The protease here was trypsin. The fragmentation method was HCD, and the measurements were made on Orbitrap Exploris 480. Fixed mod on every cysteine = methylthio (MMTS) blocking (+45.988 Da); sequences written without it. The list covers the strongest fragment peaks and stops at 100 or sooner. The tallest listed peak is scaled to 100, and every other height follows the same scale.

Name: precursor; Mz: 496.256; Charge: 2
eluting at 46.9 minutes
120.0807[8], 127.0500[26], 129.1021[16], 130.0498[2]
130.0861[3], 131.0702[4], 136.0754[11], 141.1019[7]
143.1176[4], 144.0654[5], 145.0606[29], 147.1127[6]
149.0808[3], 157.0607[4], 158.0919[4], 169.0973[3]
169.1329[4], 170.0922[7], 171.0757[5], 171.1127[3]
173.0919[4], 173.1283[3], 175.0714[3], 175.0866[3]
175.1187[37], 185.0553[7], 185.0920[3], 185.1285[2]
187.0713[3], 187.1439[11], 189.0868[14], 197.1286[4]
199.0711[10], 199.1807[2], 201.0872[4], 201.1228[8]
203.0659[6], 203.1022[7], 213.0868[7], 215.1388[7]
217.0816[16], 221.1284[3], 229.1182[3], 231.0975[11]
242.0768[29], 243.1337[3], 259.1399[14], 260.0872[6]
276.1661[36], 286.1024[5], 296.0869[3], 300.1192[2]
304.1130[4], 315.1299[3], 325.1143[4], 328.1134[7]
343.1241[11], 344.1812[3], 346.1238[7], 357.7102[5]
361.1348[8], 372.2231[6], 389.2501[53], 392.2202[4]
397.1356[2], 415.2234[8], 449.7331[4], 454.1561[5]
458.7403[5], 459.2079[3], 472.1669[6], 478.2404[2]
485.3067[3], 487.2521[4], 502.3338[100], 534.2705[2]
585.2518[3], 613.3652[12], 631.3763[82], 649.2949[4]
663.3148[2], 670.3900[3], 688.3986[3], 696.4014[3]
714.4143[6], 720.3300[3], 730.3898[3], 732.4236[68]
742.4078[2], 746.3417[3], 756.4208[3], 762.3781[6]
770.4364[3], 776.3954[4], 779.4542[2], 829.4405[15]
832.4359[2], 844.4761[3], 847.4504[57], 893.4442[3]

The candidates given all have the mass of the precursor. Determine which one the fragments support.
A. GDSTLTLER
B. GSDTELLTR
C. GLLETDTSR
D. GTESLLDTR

Chosen: B (GSDTELLTR).

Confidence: 0.99
Peak identities: 175.1187 y_1; 276.1661 y_2; 389.2501 y_3; 502.3338 y_4; 631.3763 y_5; 732.4236 y_6; 847.4504 y_7; 145.0606 b_2; 260.0872 b_3; 361.1348 b_4; 158.0919 y_1-NH3; 259.1399 y_2-NH3; 372.2231 y_3-NH3; 485.3067 y_4-NH3; 613.3652 y_5-H2O; 714.4143 y_6-H2O; 357.7102 y_6-H2O^2; 829.4405 y_7-H2O; 415.2234 y_7-H2O^2; 458.7403 y_8-H2O^2; 127.0500 b_2-H2O; 242.0768 b_3-H2O; 343.1241 b_4-H2O; 472.1669 b_5-H2O; 585.2518 b_6-H2O; 487.2521 prec-H2O^2; 175.0714 int. SD-CO; 185.0553 int. SD-H2O; 187.1439 int. LT-CO; 189.0868 int. DT-CO; 197.1286 int. LT-H2O; 199.0711 int. DT-H2O; 203.0659 int. SD; 203.1022 int. TE-CO; 213.0868 int. TE-H2O; 215.1388 int. LT; 217.0816 int. DT; 231.0975 int. TE; 243.1337 int. EL; 286.1024 int. SDT-H2O; 304.1130 int. SDT; 328.1134 int. DTE-H2O; 344.1812 int. TEL; 346.1238 int. DTE; 459.2079 int. DTEL